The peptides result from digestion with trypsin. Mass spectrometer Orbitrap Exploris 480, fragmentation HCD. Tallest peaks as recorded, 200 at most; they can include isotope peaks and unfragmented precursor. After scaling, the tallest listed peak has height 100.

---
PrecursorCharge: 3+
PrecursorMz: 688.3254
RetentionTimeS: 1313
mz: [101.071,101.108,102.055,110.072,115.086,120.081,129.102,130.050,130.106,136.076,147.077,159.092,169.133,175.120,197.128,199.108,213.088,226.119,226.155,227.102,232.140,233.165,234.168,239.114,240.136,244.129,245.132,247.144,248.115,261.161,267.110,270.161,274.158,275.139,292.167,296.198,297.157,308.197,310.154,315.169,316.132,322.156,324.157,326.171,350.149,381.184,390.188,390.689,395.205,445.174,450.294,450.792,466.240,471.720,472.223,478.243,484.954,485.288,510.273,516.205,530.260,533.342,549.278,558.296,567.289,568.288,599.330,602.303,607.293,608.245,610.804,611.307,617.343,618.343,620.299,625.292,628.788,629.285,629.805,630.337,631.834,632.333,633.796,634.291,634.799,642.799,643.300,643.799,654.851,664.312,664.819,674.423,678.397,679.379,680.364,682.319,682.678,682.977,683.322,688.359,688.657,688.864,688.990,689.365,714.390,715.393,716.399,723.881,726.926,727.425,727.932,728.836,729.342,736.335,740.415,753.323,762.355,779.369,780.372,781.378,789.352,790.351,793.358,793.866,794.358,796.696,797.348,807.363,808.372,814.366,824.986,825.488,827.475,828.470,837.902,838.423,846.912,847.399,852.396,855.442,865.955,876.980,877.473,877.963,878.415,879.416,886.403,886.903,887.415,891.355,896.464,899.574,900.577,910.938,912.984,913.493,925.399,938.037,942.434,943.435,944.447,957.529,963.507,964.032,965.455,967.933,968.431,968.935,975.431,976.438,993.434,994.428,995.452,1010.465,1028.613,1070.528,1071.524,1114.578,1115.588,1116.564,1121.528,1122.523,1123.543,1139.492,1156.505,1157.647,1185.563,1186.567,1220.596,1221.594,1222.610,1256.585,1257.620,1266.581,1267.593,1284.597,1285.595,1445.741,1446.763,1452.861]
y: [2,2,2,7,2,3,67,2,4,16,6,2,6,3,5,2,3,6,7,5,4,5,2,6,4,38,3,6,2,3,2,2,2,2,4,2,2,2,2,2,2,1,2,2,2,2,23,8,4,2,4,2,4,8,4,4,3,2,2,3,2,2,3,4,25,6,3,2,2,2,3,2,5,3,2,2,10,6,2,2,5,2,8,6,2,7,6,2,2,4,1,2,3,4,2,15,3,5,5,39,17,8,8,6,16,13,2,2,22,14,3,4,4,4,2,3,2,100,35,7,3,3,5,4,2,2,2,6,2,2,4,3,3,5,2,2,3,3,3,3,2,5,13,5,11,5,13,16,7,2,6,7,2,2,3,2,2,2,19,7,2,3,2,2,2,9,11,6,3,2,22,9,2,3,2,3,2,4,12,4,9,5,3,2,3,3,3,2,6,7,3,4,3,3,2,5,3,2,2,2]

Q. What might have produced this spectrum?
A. KYWEEAADKYPDTAYGR [99%]

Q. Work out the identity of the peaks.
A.
175.120 → y1
232.140 → y2
395.205 → y3
466.240 → y4
567.289 → y5
682.319 → y6
779.369 → y7
390.188 → y7++
942.434 → y8
471.720 → y8++
1070.528 → y9
1185.563 → y10
1256.585 → y11
628.788 → y11++
664.312 → y12++
728.836 → y13++
793.358 → y14++
886.403 → y15++
967.933 → y16++
292.167 → b2
478.243 → b3
607.293 → b4
736.335 → b5
807.363 → b6
878.415 → b7
993.434 → b8
1121.528 → b9
1284.597 → b10
642.799 → b10++
549.278 → y5-H2O
762.355 → y7-NH3
381.184 → y7-H2O++
925.399 → y8-NH3
620.299 → y11-NH3++
274.158 → b2-H2O
275.139 → b2-NH3
789.352 → b6-H2O
790.351 → b6-NH3
975.431 → b8-H2O
1266.581 → b10-H2O
633.796 → b10-H2O++
101.108 → a1
213.088 → int(PD)
244.129 → int(DK)
315.169 → int(ADK)
316.132 → int(WE)
322.156 → int(YW-CO)
350.149 → int(YW)
445.174 → int(WEE)
102.055 → immonium E
136.076 → immonium Y
159.092 → immonium W
245.132 → int(DK) M+1
390.689 → y7++ M+1
472.223 → y8++ M+1
568.288 → y5 M+1
629.285 → y11++ M+1
643.300 → b10++ M+1
643.799 → b10++ M+2
664.819 → y12++ M+1
683.322 → y6 M+1
729.342 → y13++ M+1
780.372 → y7 M+1
781.378 → y7 M+2
793.866 → y14++ M+1
808.372 → b6 M+1
879.416 → b7 M+1
886.903 → y15++ M+1
943.435 → y8 M+1
968.431 → y16++ M+1
968.935 → y16++ M+2
976.438 → b8-H2O M+1
1071.524 → y9 M+1
1122.523 → b9 M+1
1186.567 → y10 M+1
1267.593 → b10-H2O M+1
1285.595 → b10 M+1

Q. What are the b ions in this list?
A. b2, b3, b4, b5, b6, b7, b8, b9 and b10.

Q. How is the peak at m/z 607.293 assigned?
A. At m/z 607.293: b4, corresponding to the first 4 residues (KYWE), charge 1+.